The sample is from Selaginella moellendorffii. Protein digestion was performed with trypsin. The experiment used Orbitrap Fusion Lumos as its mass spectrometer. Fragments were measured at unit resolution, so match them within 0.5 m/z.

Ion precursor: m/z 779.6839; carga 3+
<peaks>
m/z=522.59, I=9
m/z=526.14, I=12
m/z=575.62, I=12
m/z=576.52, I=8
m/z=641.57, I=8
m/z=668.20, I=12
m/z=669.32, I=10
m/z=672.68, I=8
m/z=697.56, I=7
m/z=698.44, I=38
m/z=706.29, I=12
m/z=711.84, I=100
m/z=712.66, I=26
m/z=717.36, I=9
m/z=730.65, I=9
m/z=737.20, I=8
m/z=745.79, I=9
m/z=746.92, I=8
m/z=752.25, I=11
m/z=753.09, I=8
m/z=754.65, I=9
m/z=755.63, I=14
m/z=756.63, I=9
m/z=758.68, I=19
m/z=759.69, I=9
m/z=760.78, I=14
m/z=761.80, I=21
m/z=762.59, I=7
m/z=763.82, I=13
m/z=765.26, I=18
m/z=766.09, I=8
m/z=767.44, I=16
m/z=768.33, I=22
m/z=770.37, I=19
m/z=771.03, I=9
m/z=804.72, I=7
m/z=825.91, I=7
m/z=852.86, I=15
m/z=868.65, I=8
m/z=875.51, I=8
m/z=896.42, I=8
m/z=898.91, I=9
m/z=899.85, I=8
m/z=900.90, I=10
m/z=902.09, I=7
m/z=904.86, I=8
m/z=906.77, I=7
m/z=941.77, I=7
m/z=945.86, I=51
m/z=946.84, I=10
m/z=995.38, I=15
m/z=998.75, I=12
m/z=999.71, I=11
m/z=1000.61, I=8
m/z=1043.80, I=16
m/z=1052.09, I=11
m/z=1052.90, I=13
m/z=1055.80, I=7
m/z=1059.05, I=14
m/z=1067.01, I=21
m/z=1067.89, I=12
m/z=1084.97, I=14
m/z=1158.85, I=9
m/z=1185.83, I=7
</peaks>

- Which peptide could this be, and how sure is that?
  M(ox)SNVSDLDGLMDPAAYEEHVK (0.98)

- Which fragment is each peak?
  875.51 y7, 945.86 y17++, 1052.09 y19++, 767.44 b15++